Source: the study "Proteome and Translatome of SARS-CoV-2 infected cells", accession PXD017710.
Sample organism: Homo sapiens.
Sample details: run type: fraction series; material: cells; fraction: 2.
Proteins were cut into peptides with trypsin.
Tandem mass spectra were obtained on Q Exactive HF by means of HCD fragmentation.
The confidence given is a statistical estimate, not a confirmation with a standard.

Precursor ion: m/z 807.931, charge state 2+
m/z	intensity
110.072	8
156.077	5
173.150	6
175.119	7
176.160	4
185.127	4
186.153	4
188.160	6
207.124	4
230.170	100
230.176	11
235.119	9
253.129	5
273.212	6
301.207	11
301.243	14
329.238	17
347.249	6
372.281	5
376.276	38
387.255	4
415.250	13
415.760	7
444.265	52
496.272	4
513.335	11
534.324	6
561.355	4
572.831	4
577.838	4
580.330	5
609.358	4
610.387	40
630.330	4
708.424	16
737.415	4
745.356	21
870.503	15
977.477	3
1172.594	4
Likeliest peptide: (tmt)-VN(deam)GEDPYPHK(tmt)
Confidence: confident
Formula: C67[13C]8H113N15[15N]2O22; Matched intensity: 68%; Backbone bonds with an ion: 7 of 9; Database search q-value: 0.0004; Order not fixed by the main ion series: G3-E4, P6-Y7
Fragment ions:
110.072	8	immonium H
156.077	5	unassigned
173.150	6	unassigned
175.119	7	unassigned
176.160	4	unassigned
185.127	4	unassigned
186.153	4	unassigned
188.160	6	unassigned
207.124	4	internal PH-CO
230.170	100	tag ion
230.176	11	unassigned
235.119	9	internal PH
253.129	5	unassigned
273.212	6	unassigned
301.207	11	unassigned
301.243	14	a1
329.238	17	b1
347.249	6	unassigned
372.281	5	unassigned
376.276	38	y1
387.255	4	unassigned
415.250	13	unassigned
415.760	7	unassigned
444.265	52	b2
496.272	4	unassigned
513.335	11	y2
534.324	6	unassigned
561.355	4	unassigned
572.831	4	unassigned
577.838	4	unassigned
580.330	5	unassigned
609.358	4	unassigned
610.387	40	y3
630.330	4	b4
708.424	16	unassigned
737.415	4	unassigned
745.356	21	b5
870.503	15	y5
977.477	3	unassigned
1172.594	4	unassigned